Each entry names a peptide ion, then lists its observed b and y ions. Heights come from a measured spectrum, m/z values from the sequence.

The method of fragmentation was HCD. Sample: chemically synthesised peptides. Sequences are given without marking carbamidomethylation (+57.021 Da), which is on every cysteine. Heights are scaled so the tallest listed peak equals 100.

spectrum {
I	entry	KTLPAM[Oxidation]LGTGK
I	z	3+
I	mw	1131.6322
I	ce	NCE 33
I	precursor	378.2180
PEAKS
147.113 <49> (y1)
204.134 <68> (y2)
230.150 <6> (b2)
238.147 <2> (y5++)
256.166 <3> (b5++)
305.182 <37> (y3)
343.234 <56> (b3)
362.203 <92> (y4)
395.710 <3> (y8++)
440.287 <16> (b4)
475.287 <67> (y5)
511.324 <100> (b5)
622.323 <13> (y6)
658.359 <10> (b6)
693.360 <6> (y7)
}

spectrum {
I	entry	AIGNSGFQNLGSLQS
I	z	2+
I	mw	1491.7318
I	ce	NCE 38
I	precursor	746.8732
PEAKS
106.050 <53> (y1)
185.128 <81> (b2)
234.108 <81> (y2)
242.150 <100> (b3)
356.193 <28> (b4)
443.225 <12> (b5)
500.246 <9> (b6)
647.315 <19> (b7)
775.373 <19> (b8)
889.416 <26> (b9)
1002.500 <9> (b10)
}

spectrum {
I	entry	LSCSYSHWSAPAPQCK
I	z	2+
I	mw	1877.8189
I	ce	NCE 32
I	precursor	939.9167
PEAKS
147.113 <3> (y1)
201.123 <4> (b2)
307.143 <53> (y2)
361.154 <2> (b3)
435.202 <5> (y3)
448.186 <3> (b4)
532.255 <100> (y4)
603.292 <9> (y5)
638.774 <2> (b11++)
700.345 <45> (y6)
716.327 <2> (y12++)
771.382 <14> (y7)
835.340 <16> (b7)
839.859 <5> (y14++)
858.414 <25> (y8)
883.375 <6> (y15++)
1021.420 <18> (b8)
1044.493 <21> (y9)
1108.452 <14> (b9)
1179.489 <27> (b10)
1181.552 <13> (y10)
1268.584 <8> (y11)
1347.579 <22> (b12)
1431.647 <4> (y12)
1572.690 <3> (b14)
}